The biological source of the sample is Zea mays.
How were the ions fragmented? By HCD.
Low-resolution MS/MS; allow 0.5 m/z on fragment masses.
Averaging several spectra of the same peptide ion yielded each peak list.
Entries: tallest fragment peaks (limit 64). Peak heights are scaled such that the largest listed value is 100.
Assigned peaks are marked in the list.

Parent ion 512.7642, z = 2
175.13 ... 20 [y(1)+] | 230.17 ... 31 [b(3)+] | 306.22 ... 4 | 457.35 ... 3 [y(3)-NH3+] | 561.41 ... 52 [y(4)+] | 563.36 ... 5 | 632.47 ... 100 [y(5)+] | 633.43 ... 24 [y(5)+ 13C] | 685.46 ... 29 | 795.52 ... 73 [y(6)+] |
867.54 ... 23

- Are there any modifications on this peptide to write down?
  The answer is no.

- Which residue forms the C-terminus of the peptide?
  Arginine, symbol R.

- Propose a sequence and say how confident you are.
  SAAYASLWR
Reliability: 99%
Alternatives: none in contention

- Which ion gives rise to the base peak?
  What appears at m/z 632.47 is y(5)+, namely the last 5 residues (ASLWR), charge 1+.

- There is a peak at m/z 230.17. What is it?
  The annotation at m/z 230.17 is b(3)+, which stands for the first 3 residues (SAA), charge 1+.

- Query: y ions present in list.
  y1, y4, y5 and y6.